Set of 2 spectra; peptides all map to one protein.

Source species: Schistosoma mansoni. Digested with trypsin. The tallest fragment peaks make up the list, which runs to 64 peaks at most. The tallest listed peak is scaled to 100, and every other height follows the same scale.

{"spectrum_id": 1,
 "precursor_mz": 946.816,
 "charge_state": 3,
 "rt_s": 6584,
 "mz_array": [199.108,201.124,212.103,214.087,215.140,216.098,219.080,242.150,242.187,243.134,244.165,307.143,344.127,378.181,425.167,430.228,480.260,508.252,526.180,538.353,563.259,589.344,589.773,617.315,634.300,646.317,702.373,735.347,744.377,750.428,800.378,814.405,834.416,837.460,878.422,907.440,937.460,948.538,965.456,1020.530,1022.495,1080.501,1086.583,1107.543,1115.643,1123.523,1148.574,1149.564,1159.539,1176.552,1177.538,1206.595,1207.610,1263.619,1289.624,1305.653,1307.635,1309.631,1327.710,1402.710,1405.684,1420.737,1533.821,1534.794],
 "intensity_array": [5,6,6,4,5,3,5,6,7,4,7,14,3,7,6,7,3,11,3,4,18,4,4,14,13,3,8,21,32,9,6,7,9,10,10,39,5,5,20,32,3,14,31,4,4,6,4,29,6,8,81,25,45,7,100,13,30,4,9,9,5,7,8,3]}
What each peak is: 307.143 -> y2, 378.181 -> y3, 563.259 -> y5, 634.300 -> y6, 735.347 -> y7, 834.416 -> y8, 965.456 -> y9, 1080.501 -> y10, 1177.538 -> y11, 1305.653 -> y12, 508.252 -> b5, 744.377 -> b7, 907.440 -> b8, 1020.530 -> b9, 1149.564 -> b10, 1206.595 -> b11, 1307.635 -> b12, 1420.737 -> b13, 1533.821 -> b14, 1159.539 -> y11-H2O, 1289.624 -> b12-H2O, 1402.710 -> b13-H2O, 480.260 -> a5, 201.124 -> int VT, 215.140 -> int TL, 242.187 -> int LK, 243.134 -> int LE, 344.127 -> int PN[+0.9840]M
Peptide call: ALADHHVYLEGTLLKPN[+0.9840]MVTAGQAC[+57.0215]K
ID confidence: near certain
Competing matches: none close

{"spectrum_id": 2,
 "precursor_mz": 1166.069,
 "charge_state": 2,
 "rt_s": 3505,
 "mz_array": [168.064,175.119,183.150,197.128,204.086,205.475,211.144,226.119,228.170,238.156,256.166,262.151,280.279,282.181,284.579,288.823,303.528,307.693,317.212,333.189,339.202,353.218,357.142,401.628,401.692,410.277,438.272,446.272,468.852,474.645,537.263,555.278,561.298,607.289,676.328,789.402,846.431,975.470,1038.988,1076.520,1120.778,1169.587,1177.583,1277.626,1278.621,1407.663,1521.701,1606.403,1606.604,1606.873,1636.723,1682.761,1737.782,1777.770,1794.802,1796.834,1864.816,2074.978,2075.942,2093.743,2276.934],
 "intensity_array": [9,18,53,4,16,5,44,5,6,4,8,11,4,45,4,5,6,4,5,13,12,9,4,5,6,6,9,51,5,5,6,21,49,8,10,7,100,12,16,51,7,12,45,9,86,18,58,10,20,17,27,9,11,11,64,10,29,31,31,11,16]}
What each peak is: 175.119 -> y1, 262.151 -> y2, 333.189 -> y3, 446.272 -> y4, 561.298 -> y5, 676.328 -> y6, 789.402 -> y7, 846.431 -> y8, 975.470 -> y9, 1076.520 -> y10, 1177.583 -> y11, 1278.621 -> y12, 1407.663 -> y13, 1521.701 -> y14, 1636.723 -> y15, 1737.782 -> y16, 1794.802 -> y17, 256.166 -> b3, 353.218 -> b4, 1777.770 -> y17-NH3, 238.156 -> b3-H2O, 228.170 -> a3, 183.150 -> int PL-CO, 197.128 -> int VP, 211.144 -> int PL, 282.181 -> int PLA, 339.202 -> int PLAG, 555.278 -> int PLAGTD
Peptide call: GVVPLAGTDNETTTQ[+0.9840]GLDDLASR
ID confidence: near certain
Competing matches: none close

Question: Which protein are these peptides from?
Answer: Fructose-bisphosphate aldolase (P53442).

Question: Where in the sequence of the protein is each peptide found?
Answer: GVVPLAGTDNETTTQGLDDLASR (112-134), ALADHHVYLEGTLLKPNMVTAGQACK (216-241).

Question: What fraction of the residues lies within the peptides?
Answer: 49 of 363 residues covered (13%).